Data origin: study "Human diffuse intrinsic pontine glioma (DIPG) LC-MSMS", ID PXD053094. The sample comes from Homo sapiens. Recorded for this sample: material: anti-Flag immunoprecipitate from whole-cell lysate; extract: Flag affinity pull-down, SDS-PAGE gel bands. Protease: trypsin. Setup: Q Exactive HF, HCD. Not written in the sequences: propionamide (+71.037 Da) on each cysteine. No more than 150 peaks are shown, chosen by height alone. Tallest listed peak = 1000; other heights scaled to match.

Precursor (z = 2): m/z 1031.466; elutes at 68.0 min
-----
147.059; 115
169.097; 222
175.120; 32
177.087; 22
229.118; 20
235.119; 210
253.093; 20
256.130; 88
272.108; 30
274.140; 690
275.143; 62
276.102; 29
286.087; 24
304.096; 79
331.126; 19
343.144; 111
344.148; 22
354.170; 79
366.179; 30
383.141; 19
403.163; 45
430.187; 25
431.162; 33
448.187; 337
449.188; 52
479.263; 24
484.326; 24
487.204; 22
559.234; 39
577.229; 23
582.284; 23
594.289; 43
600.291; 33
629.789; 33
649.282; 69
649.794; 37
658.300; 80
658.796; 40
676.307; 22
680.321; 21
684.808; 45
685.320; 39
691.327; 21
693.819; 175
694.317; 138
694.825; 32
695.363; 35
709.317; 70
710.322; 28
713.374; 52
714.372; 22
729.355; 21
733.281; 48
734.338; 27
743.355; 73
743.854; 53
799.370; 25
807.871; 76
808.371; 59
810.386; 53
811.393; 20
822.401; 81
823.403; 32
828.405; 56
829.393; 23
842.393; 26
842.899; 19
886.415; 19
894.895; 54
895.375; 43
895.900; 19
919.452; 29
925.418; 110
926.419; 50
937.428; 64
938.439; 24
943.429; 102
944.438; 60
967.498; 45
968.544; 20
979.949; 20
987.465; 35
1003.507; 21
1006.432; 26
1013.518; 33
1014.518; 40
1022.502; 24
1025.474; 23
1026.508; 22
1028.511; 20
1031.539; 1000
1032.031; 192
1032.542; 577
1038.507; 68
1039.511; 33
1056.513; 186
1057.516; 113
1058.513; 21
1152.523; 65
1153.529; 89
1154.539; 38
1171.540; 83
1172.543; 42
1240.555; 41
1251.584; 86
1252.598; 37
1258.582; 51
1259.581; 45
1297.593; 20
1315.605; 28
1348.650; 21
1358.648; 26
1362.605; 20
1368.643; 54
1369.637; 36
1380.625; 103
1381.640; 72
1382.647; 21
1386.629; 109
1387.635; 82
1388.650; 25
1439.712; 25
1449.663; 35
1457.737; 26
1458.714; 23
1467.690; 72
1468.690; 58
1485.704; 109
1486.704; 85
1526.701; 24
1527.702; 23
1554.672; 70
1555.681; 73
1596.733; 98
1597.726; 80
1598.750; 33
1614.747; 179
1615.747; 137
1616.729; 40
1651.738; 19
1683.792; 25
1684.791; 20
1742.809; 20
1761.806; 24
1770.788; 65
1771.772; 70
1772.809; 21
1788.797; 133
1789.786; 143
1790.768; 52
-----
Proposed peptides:
1. HPHDIIDDIN[+0.9840]SGAVECPAS, probability 99%
Modified residues: deamidation on N10 | Matched intensity: 58% | Bonds covered: 15 of 18 | Source protein: Large ribosomal subunit protein uL11 (RPL12, P30050) | Residues: 147-165 | Neutral mass: 2060.917 Da | Order not shown by the fragments: H1-P2, H3-D4, A18-S19
Ions assigned: 274.14 is y3, 448.19 is y4, 169.10 is internal-PA, 235.12 is b2, 1056.51 is b9, 1614.75 is b15, 693.82 is b13 2+, 1789.79 is b16 isotope, 694.32 is b13 2+ isotope, 1615.75 is b15 isotope, 1788.80 is b16, 1057.52 is b9 isotope, 343.14 is internal-CPA, 925.42 is b8-H2O, 1485.70 is b14, 1386.63 is b13, 943.43 is b8, 1596.73 is b15-H2O, 1153.53 is b10-H2O, 256.13 is y3-H2O, 1486.70 is b14 isotope, 1171.54 is b10, 1387.64 is b13 isotope, 658.30 is b12 2+, 1597.73 is b15-H2O isotope, 354.17 is b3-H2O, 304.10 is internal-EC, 807.87 is b15 2+, 743.36 is b14 2+, 1467.69 is b14-H2O, 1038.51 is b9-H2O, 1770.79 is b16-H2O, 275.14 is y3 isotope, 944.44 is b8 isotope, 808.37 is b15 2+ isotope, 1468.69 is b14-H2O isotope, 828.41 is b7, 894.90 is b16 2+, 743.85 is b14 2+ isotope, 810.39 is b7-H2O, 713.37 is b6, 449.19 is y4 isotope, 1258.58 is b11, 926.42 is b8-H2O isotope, 1259.58 is b11 isotope, 403.16 is internal-VEC, 684.81 is b13-H2O 2+, 1172.54 is b10 isotope, 1240.56 is b11-H2O, 658.80 is b12 2+ isotope, 1154.54 is b10-H2O isotope, 649.79 is b12-NH3 2+, 695.36 is b6-H2O, 1039.51 is b9-H2O isotope, 600.29 is b5, 629.79 is b11 2+, 694.83 is b13 2+ 2nd isotope, 272.11 is internal-CP, 366.18 is internal-HDI, 276.10 is internal-EC-CO, 1315.61 is b12, 799.37 is b15-NH3 2+, 1388.65 is b13 2nd isotope, 479.26 is internal-HDII, 286.09 is internal-EC-H2O, 582.28 is b5-H2O, 577.23 is y5, 487.20 is b4, 177.09 is y2, 344.15 is internal-IDD, 714.37 is b6 isotope, 1058.51 is b9 2nd isotope, 1297.59 is b12-H2O, 253.09 is internal-HD, 811.39 is b7-H2O isotope, 229.12 is internal-DI, 331.13 is internal-N[+0.9840]SGA